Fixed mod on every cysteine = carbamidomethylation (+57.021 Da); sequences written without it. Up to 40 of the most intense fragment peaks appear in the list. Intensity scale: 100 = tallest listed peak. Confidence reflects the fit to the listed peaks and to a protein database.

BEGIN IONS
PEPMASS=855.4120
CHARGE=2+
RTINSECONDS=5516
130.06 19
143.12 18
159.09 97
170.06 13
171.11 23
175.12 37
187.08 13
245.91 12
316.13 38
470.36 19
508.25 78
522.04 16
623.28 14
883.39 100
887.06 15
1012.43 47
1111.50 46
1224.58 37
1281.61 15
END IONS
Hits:
1. AVWELVEPYDGFER (99%)
Chemical formula: C80H112N18O24
Error: -0.1 ppm
Intensity explained: 81%
Backbone bonds with an ion: 8 of 13
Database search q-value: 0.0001
Protein match: Uncharacterized protein (NITMOv2_4505, A0A0K2GJ28)
Protein positions: 347-360
Precursor neutral mass: 1708.809 Da
Order taken from the database: A1-V2, W3-E4, P8-Y9, G11-E13
Interpreted peaks:
- a2+, 143.12
- immonium W, 159.09
- b2+, 171.11
- y1+, 175.12
- WE internal, 316.13
- y4+, 508.25
- y5+, 623.28
- y7+, 883.39
- y8+, 1012.43
- y9+, 1111.50
- y10+, 1224.58

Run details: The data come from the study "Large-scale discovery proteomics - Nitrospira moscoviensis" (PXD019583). Material from Nitrospira moscoviensis was analysed. Sample conditions: run type: fraction series; strain: M-1; genome: NZ_CP011801.1; material: cells; medium: NOB mineral salts medium with nitrite; setting: membrane bioreactor, steady state; extract: soluble protein fraction, high pH reversed-phase fractionated; fraction: high pH fraction 4. Proteins were digested with trypsin. Instrument: Q Exactive.